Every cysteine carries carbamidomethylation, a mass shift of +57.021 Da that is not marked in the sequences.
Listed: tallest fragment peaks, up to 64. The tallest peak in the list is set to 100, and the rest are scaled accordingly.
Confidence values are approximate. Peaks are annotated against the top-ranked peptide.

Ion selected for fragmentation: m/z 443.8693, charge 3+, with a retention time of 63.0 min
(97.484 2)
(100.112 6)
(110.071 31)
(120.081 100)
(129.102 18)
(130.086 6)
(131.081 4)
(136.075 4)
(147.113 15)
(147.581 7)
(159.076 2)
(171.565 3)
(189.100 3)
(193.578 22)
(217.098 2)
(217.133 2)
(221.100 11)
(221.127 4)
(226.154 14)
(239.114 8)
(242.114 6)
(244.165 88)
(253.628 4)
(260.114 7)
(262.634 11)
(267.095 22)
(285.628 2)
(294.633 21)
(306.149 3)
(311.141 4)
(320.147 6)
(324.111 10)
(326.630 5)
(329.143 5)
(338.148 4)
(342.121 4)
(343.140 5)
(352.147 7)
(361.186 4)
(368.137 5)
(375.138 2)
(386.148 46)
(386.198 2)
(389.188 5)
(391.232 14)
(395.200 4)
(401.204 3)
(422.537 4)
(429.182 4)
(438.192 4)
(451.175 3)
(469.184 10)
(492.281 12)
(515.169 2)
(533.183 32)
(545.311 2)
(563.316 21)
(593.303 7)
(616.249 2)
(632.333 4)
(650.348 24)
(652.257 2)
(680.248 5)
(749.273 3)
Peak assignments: 147.113 (y1 +K), 244.165 (y2 +P), 391.232 (y3 +F), 492.281 (y4 +T), 563.316 (y5 +A), 650.348 (y6 +S), 239.114 (b2 +HT), 386.148 (b3 +M[+15.9949]), 193.578 (b3^2), 533.183 (b4 +M[+15.9949]), 267.095 (b4^2), 680.248 (b5 +F), 129.102 (y1-H2O), 130.086 (y1-NH3), 226.154 (y2-H2O), 545.311 (y5-H2O), 632.333 (y6-H2O), 221.100 (b2-H2O), 368.137 (b3-H2O), 469.184 (b4-CH4SO), 515.169 (b4-H2O), 616.249 (b5-CH4SO), 749.273 (b6-H2O), 375.138 (b6-H2O^2), 652.257 (a5), 422.537 (parent-CH4SO^3), 438.192 (parent-NH3^3), 131.081 (internal SA-CO), 159.076 (internal SA), 110.071 (immonium H), 120.081 (immonium F)
Interpretation: HTM[+15.9949]M[+15.9949]FSATFPK, 99%
Mods: oxidation on M3 and oxidation on M4 | Calculated monoisotopic mass: 1328.5893 Da | Bond coverage: 9 of 10 | Observed mass: 1328.586 Da | Stretches of unproven order: H1-T2

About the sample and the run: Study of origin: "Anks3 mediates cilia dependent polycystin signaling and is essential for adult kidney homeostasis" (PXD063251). organism=Mus musculus. Sample details: strain: Pkd1 flox/flox; Pax8rtTA; TetOCre; material: primary kidney cell culture; extract: anti-Anks3 immunoprecipitate, 75 kDa gel band. enzyme=trypsin. The measurements were made on Q Exactive Plus.